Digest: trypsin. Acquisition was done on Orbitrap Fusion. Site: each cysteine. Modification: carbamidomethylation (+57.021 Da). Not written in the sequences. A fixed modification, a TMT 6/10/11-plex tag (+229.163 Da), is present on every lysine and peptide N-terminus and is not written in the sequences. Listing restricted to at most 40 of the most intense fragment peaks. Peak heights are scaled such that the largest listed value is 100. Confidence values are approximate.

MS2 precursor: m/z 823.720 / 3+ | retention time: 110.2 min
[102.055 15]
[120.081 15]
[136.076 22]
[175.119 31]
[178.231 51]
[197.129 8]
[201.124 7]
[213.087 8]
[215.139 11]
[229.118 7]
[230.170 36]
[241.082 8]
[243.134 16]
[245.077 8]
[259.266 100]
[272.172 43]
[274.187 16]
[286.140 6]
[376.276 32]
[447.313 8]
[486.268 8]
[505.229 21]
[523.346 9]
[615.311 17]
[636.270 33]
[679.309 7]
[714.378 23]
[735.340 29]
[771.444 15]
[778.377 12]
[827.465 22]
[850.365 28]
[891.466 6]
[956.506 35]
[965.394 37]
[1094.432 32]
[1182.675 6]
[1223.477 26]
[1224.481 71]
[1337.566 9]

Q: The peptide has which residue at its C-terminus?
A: R, arginine.

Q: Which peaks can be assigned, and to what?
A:
  175.119 y1 +R
  274.187 y2 +V
  679.309 y5 +EM[Oxidation]E
  778.377 y6 +V
  891.466 y7 +L
  505.229 b2 +CD
  636.270 b3 +M
  735.340 b4 +V
  850.365 b5 +D
  965.394 b6 +D
  1094.432 b7 +E
  1223.477 b8 +E
  486.268 y4-64
  615.311 y5-64
  714.378 y6-64
  827.465 y7-64
  956.506 y8-64
  1182.675 y10-64
  102.055 immonium E
  230.170 tag ion

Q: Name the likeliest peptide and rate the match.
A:
* CDMVDDEELLELVEM[Oxidation]EVR [almost certain, 99%]

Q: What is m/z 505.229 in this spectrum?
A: The peak at m/z 505.229 is assigned to b2, which represents the first 2 residues (CD), charge 1+.